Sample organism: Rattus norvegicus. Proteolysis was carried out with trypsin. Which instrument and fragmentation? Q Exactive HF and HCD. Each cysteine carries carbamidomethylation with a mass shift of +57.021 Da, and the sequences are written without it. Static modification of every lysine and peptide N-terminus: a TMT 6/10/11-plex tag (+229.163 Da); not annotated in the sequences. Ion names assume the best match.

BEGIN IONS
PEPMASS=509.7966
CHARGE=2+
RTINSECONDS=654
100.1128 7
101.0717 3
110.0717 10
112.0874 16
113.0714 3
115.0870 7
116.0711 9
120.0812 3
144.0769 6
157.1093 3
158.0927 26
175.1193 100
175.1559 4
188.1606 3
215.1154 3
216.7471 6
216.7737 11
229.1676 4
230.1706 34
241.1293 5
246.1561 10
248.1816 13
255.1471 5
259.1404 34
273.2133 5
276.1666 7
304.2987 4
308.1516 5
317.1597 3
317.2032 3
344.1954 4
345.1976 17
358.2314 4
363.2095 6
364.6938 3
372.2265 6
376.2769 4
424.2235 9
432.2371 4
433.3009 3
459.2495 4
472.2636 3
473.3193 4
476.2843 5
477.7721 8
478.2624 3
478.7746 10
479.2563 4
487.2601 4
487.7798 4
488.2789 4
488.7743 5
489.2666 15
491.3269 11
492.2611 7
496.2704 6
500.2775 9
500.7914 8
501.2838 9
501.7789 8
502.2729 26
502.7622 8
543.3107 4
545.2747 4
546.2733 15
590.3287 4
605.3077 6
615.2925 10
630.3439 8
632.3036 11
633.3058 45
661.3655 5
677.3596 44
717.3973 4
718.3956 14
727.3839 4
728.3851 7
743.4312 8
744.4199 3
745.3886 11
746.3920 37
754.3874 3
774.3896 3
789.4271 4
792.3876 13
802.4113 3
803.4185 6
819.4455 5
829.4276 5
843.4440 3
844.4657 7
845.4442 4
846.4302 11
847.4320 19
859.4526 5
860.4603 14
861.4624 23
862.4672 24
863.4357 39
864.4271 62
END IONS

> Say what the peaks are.
* 101.0717 = immonium Q
* 112.0874 = immonium R-NH3
* 157.1093 = y1-H2O
* 158.0927 = y1-NH3
* 175.1193 = y1
* 230.1706 = cleaved tag
* 259.1404 = y2-NH3
* 276.1666 = y2
* 358.2314 = b1
* 372.2265 = y3-NH3
* 459.2495 = y4-NH3
* 476.2843 = y4
* 500.7914 = parent-H2O++
* 501.2838 = parent-NH3++
* 543.3107 = b3
* 630.3439 = b4
* 661.3655 = y6
* 743.4312 = b5
* 844.4657 = b6

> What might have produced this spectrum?
QNASLTR 99%

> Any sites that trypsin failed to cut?
Count: 0.

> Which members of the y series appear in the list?
y1, y2, y4 and y6.

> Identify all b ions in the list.
b1, b3, b4, b5 and b6.

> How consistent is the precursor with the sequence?
From the calculated m/z, 509.7958, an error of +1.6 ppm follows.